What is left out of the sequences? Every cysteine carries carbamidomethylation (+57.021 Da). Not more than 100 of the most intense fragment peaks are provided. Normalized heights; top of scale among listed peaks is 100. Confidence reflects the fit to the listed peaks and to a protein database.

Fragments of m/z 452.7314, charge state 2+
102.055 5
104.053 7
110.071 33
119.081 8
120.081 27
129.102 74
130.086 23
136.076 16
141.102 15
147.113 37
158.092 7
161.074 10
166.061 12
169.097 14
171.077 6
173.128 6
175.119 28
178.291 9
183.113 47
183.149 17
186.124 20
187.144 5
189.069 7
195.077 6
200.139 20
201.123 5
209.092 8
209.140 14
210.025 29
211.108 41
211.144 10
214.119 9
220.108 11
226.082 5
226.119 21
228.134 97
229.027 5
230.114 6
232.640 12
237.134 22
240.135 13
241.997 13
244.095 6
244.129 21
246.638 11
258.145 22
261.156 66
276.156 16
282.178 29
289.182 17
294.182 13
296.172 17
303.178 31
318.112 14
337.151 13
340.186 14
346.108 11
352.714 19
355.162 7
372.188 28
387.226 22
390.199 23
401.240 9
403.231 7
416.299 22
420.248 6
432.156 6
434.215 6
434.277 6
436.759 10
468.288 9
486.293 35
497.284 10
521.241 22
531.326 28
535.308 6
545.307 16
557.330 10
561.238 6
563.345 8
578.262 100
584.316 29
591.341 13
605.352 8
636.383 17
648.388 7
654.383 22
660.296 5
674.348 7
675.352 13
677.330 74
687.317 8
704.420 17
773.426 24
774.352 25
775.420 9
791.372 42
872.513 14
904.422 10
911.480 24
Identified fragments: {"578.26": "y5", "228.13": "b2", "677.33": "y6", "129.10": "y1-H2O", "261.16": "y2", "791.37": "y7", "211.11": "b2-NH3", "147.11": "y1", "372.19": "y3-H2O", "774.35": "y7-NH3", "390.20": "y3", "130.09": "y1-NH3", "521.24": "y4", "244.13": "y2-NH3", "200.14": "a2", "318.11": "internal GME", "104.05": "M immonium", "432.16": "internal GMEN", "561.24": "y5-NH3", "102.06": "E immonium"}
Suggested sequence: LNVGMENK
Match confidence: 99%
Could also be: none
Theoretical neutral mass: 903.4484 Da
Error: -0.2 ppm
Measured neutral mass: 903.448 Da

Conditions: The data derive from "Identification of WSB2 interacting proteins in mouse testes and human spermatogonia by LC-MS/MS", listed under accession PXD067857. Species in the dataset: Homo sapiens and Mus musculus. The sample: material: testis lysate; treatment: anti-WSB2 pull-down. The protein sample was treated with trypsin for digestion. Run on Orbitrap Fusion Lumos. Processing: isotope clusters collapsed and converted to charge 1; other peaks left as measured.